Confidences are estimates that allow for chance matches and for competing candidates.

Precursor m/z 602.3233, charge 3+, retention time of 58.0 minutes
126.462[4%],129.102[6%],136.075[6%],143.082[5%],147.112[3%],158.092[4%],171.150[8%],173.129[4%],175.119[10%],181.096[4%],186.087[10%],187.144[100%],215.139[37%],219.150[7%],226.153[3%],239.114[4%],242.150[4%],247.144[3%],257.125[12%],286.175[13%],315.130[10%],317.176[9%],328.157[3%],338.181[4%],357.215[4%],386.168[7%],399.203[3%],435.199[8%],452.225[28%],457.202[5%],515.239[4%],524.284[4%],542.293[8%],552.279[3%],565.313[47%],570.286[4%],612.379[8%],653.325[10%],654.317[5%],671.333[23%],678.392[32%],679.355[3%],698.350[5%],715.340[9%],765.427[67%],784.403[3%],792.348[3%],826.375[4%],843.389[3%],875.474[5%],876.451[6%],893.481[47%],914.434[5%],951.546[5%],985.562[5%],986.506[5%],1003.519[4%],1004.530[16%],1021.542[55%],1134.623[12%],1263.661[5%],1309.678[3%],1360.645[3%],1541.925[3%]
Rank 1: TIAAGQEIQQSLINYR
How sure: 0.99
Modified residues: none
Precursor error: +0.1 ppm
Explained intensity: 79%
Protein: White collar 1 protein (SMACR_03527, A0A8S8ZZF4)
Position in protein: 448-463
Protein's organism: Sordaria macrospora
Neutral mass: 1803.948 Da
Order taken from the database: T1-I2, G5-Q6
Interpreted peaks:
ion	m/z
imm. Y	136.075
int. AA	143.082
y1-NH3	158.092
y1	175.119
int. GQ	186.087
a2	187.144
b2	215.139
int. IQ	242.150
int. QQ	257.125
b3	286.175
int. GQE	315.130
y2	338.181
b4	357.215
int. AGQE	386.168
y3-NH3	435.199
y3	452.225
b6-H2O	524.284
b6	542.293
y4	565.313
b7-H2O	653.325
b7-NH3	654.317
b7	671.333
y5	678.392
y6	765.427
y7-H2O	875.474
y7-NH3	876.451
y7	893.481
y8-H2O	1003.519
y8	1021.542
y9	1134.623
y10	1263.661

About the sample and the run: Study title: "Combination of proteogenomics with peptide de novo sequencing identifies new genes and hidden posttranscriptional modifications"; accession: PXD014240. The sample analysed here came from Sordaria macrospora. Proteins were subjected to digestion with trypsin.